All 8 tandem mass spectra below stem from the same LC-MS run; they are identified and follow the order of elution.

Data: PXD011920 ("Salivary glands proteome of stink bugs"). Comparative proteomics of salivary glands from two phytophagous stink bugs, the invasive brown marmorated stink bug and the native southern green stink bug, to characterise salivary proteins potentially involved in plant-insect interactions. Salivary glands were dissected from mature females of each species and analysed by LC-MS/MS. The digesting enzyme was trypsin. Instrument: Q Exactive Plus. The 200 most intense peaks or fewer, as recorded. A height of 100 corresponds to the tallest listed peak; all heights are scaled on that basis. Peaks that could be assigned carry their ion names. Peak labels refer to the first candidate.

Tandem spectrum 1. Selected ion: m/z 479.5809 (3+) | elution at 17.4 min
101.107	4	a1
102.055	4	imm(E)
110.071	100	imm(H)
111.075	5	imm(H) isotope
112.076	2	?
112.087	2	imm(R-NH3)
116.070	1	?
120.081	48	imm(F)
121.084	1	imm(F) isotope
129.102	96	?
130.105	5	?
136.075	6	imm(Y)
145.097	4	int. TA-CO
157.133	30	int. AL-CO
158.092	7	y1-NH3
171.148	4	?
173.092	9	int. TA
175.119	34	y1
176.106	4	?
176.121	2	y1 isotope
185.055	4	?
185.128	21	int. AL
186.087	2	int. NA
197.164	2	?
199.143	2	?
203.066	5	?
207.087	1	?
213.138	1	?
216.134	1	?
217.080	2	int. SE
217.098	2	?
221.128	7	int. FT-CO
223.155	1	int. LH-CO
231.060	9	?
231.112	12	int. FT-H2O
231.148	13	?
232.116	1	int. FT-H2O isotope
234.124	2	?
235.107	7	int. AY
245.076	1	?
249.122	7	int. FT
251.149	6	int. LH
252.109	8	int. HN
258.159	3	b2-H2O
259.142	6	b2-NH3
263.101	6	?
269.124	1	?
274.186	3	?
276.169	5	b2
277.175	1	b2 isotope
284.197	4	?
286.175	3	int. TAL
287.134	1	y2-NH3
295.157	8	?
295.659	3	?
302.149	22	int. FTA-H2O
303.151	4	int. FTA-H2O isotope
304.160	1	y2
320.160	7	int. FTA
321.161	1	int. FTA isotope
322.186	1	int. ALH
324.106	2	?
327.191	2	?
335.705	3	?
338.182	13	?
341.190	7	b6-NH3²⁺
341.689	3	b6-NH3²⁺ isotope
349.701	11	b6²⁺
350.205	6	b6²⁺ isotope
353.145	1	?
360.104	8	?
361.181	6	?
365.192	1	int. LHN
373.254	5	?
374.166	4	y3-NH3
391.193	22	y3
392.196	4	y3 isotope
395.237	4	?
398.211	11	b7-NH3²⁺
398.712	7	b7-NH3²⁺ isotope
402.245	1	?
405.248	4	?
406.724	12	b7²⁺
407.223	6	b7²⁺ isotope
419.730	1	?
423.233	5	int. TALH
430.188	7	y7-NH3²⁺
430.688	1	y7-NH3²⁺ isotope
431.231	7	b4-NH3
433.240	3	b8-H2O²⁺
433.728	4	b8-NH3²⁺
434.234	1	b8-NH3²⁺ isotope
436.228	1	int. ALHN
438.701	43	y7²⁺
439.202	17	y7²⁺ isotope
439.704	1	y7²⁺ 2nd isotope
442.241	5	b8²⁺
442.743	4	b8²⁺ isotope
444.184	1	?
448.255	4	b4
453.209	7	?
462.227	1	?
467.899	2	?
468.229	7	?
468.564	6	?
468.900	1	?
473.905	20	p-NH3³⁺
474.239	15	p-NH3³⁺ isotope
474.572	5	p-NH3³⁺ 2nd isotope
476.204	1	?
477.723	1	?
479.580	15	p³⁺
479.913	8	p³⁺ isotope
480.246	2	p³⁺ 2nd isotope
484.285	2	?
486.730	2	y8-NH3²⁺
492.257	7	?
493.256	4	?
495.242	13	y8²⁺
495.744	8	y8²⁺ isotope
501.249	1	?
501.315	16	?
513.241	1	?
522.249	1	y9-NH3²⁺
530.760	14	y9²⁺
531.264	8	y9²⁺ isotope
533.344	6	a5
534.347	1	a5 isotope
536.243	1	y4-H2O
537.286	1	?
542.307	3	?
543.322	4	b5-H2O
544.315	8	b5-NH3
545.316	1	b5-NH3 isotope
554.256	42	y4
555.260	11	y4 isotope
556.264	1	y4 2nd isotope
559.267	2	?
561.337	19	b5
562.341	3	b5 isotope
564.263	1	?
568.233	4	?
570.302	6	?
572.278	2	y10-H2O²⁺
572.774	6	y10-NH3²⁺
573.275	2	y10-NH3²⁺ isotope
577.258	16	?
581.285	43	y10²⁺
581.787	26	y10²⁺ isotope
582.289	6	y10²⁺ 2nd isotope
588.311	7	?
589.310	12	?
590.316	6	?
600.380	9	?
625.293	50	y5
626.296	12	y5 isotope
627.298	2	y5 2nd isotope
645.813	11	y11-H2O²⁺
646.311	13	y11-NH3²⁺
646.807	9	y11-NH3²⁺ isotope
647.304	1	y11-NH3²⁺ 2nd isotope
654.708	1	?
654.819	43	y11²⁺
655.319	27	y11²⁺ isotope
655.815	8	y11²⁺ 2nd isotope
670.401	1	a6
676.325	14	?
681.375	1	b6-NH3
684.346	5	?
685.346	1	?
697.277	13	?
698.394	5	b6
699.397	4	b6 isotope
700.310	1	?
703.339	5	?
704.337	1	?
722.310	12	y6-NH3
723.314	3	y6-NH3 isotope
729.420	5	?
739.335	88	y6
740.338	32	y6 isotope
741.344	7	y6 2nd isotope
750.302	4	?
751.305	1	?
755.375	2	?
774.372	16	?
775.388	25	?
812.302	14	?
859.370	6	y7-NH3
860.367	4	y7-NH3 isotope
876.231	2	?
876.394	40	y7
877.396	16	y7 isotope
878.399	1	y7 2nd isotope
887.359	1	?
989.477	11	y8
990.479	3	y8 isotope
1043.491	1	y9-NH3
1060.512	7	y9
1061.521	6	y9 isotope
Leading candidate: KFTALHNAYSER
Confidence: very high, 99%
Could also be: none close
Modified residues: none; Formula: C64H97N19O19; Measured neutral mass: 1435.721 Da; Order not fixed by the main ion series: none
Probable co-eluting peptide: DDEVQVVR [z=2] - b2 231.06, y2 274.19, b3 360.10, y3 373.25, y4 501.32, y5 600.38, y6 729.42

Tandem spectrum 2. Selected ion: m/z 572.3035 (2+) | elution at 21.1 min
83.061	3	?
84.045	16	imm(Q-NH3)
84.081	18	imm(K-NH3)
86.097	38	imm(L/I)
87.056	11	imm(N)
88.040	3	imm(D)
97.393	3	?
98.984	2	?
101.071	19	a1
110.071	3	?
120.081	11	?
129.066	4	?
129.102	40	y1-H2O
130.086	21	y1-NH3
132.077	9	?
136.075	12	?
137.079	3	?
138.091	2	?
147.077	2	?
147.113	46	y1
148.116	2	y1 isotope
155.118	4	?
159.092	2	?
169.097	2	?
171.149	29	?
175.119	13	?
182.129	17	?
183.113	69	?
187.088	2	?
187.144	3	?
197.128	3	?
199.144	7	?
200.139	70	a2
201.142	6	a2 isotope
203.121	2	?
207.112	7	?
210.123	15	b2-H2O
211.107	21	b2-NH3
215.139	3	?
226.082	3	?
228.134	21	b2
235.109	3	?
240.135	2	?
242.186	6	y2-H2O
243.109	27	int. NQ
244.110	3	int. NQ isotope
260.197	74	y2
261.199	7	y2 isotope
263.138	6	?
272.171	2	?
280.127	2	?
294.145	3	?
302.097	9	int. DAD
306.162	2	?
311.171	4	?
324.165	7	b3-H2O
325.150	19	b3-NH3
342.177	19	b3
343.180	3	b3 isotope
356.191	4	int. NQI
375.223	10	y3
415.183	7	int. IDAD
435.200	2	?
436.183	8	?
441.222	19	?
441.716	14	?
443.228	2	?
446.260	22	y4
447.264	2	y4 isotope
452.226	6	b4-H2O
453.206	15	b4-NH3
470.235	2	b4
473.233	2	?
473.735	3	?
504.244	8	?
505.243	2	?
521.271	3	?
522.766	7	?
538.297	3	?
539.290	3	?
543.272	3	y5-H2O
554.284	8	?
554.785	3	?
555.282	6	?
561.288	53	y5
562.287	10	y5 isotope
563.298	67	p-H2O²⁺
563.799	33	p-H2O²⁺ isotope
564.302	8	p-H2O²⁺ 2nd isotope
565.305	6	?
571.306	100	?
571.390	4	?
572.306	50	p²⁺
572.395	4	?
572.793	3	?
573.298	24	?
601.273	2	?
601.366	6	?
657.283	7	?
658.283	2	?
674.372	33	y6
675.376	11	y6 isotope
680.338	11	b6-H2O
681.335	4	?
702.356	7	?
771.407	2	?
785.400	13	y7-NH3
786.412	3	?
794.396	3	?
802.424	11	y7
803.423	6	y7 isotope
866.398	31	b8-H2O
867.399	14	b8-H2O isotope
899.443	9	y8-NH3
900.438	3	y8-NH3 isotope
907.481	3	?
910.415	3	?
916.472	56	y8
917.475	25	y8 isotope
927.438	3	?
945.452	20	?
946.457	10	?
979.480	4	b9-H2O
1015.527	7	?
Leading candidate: QVNQIDADLK
Confidence: very high, 99%
Could also be: none close
Modified residues: none; Formula: C48H82N14O18; Measured neutral mass: 1142.592 Da; Order not fixed by the main ion series: Q1-V2

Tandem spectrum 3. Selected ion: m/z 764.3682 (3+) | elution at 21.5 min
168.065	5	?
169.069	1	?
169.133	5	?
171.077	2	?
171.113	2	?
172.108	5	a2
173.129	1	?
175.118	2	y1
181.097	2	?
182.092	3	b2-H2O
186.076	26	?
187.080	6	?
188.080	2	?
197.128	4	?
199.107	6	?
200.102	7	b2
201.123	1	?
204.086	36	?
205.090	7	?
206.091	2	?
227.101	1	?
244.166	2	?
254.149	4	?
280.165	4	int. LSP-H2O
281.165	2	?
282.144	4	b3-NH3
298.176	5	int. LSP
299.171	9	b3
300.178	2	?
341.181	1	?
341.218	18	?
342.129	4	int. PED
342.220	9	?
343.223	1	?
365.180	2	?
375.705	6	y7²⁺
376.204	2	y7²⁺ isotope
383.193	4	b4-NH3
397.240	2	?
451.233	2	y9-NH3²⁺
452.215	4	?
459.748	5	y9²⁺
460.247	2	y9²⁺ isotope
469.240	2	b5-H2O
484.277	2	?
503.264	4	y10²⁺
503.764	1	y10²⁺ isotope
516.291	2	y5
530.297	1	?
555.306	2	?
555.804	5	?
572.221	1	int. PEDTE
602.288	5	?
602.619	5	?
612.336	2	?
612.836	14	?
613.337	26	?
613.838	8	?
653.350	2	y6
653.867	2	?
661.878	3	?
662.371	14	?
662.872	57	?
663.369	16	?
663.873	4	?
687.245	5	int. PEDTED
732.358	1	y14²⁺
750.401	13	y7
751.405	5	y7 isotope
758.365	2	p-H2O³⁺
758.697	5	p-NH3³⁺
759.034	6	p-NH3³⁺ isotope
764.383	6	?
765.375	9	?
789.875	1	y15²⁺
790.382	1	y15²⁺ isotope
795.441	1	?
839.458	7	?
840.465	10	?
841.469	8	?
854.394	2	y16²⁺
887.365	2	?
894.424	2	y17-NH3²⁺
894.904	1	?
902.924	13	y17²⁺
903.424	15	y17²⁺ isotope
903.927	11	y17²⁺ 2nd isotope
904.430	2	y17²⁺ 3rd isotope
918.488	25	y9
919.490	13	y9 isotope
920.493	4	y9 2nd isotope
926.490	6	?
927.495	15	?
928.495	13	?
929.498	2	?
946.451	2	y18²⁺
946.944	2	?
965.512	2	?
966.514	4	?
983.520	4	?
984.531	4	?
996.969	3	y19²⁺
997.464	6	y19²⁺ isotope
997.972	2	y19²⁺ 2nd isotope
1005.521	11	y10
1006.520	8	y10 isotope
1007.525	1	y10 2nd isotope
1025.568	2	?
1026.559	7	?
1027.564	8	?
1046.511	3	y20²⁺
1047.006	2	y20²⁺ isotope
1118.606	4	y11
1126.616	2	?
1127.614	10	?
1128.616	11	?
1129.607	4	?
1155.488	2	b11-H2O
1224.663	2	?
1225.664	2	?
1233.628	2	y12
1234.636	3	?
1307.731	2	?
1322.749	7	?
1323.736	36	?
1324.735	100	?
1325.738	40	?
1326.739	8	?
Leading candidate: QAVTSPEDTEDLSPAPHAQAAR
Confidence: very high, 99%
Could also be: none close
Modified residues: none; Formula: C95H151N29O37; Measured neutral mass: 2290.083 Da; Order not fixed by the main ion series: Q1-A2, T9-E10, P14-A15, A18-A21

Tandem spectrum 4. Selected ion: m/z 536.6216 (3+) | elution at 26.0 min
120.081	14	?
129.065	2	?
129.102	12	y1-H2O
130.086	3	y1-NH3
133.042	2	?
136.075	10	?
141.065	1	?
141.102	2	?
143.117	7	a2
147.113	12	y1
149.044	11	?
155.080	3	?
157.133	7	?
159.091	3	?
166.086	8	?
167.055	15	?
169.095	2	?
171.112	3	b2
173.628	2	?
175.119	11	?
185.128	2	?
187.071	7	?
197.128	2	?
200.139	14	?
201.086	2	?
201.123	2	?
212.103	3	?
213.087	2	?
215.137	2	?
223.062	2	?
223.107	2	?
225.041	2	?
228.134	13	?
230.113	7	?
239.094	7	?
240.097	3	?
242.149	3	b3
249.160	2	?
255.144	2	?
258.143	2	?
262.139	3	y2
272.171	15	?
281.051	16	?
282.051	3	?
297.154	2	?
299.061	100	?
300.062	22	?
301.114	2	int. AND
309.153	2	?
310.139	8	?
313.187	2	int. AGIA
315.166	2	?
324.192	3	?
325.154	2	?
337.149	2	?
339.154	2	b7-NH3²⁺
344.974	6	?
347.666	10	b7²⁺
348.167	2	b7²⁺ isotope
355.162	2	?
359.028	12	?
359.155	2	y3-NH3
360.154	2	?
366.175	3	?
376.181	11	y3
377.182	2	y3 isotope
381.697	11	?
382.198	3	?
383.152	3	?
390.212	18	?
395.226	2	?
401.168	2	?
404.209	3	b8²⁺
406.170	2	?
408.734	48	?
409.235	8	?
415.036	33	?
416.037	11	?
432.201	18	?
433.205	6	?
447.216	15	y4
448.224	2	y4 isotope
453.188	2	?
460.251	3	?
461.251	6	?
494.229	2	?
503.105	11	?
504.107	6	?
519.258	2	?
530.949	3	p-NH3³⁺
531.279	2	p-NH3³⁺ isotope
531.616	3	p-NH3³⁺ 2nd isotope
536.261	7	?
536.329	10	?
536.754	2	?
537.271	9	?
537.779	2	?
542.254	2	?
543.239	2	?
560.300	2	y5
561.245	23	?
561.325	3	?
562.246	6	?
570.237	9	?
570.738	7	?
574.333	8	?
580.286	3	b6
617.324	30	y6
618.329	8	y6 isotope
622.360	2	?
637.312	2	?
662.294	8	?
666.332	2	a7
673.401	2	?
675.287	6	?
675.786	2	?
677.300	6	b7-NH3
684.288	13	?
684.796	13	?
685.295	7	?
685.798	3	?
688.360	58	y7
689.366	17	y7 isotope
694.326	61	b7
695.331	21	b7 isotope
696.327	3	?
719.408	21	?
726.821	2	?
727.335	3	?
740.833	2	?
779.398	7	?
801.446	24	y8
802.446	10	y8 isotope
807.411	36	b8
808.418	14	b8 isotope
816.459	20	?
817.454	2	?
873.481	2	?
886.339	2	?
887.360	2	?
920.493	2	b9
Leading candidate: AVAHSNNIIAGIANDK
Confidence: very high, 99%
Could also be: none close
Modified residues: none; Formula: C68H114N22O23; Measured neutral mass: 1606.843 Da; Order not fixed by the main ion series: A1-V2, H4-N6

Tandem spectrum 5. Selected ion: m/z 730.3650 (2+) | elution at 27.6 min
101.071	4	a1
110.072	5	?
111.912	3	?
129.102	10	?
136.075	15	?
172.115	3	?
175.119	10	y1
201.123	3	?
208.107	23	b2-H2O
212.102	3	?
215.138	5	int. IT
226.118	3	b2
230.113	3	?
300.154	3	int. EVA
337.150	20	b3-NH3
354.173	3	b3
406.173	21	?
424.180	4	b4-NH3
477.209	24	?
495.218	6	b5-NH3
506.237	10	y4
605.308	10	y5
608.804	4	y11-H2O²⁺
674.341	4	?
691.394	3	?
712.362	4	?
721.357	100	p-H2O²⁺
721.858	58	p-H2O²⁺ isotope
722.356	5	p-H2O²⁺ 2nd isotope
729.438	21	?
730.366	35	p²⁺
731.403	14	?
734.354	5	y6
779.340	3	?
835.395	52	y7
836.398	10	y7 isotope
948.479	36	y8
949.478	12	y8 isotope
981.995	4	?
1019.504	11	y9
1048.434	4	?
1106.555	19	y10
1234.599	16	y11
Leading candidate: QPQSAITEVAMER
Confidence: very high, 99%
Could also be: none close
Modified residues: none; Formula: C60H102N18O22S; Measured neutral mass: 1458.715 Da; Order not fixed by the main ion series: Q1-P2, A10-E12

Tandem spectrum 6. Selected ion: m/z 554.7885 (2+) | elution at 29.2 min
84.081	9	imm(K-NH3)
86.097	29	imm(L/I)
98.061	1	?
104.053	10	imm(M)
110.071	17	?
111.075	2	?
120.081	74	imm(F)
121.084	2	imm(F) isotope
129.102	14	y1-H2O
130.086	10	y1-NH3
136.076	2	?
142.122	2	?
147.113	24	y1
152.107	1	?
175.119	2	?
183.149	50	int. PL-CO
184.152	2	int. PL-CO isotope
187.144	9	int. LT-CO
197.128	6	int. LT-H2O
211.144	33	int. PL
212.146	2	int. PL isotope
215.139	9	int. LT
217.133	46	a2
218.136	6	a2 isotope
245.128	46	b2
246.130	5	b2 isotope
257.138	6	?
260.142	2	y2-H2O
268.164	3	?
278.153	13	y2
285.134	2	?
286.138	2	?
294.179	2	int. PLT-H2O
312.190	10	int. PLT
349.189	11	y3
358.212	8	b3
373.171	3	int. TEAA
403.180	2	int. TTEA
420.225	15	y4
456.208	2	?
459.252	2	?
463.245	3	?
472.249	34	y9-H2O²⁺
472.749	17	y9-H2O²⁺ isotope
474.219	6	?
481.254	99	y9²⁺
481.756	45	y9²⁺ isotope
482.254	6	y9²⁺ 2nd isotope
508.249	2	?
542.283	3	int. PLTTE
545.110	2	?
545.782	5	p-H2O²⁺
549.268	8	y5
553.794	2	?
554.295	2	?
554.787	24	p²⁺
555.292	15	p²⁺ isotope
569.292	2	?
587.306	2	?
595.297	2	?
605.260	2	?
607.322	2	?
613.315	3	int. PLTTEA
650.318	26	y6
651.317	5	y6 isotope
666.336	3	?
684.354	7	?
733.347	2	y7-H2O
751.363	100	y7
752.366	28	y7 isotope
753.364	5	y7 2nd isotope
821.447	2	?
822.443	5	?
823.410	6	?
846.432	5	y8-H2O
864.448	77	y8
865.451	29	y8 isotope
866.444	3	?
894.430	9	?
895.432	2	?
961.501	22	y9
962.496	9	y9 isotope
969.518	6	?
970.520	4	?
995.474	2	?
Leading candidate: FPLTTEAAMK
Confidence: very high, 99%
Could also be: none close
Modified residues: none; Formula: C50H81N11O15S; Measured neutral mass: 1107.562 Da; Order not fixed by the main ion series: none

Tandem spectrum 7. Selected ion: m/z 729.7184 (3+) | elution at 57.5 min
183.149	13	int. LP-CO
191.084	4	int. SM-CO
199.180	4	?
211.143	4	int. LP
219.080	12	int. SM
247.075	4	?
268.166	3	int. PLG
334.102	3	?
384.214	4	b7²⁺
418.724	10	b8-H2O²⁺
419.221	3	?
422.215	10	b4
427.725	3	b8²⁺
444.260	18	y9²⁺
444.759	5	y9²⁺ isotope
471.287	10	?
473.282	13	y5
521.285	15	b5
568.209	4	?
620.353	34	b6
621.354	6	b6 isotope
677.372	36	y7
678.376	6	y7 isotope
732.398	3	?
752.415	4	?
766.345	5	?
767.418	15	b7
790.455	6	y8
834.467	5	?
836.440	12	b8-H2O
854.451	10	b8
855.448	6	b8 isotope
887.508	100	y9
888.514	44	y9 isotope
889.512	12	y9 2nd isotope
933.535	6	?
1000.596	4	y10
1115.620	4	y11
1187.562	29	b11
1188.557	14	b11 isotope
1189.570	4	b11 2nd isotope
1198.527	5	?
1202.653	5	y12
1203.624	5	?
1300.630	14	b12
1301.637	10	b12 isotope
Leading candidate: HQGVVVFSMSDLPLGFGLAGR
Confidence: very high, 99%
Could also be: none close
Modified residues: none; Formula: C99H155N27O27S; Measured neutral mass: 2186.133 Da; Order not fixed by the main ion series: H1-V4, G15-F16, G17-R21

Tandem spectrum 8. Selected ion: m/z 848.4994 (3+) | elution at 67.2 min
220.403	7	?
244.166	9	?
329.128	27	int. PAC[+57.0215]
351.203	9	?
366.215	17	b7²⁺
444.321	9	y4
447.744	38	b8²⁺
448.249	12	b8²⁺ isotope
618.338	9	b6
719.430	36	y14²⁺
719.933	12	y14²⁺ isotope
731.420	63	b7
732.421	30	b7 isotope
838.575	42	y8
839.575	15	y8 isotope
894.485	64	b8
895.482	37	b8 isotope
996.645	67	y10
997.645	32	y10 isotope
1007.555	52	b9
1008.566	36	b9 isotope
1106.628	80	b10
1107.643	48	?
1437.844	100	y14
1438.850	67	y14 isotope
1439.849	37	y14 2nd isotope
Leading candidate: HAQPALLYLVPAC[+57.0215]LGTPLAIALLK
Confidence: high, 90%
Could also be: none close
Modified residues: carbamidomethylation on C13; Formula: C120H199N29O29S; Measured neutral mass: 2542.476 Da; Order not fixed by the main ion series: H1-L6, P11-L14, G15-T16, P17-I20, A21-K24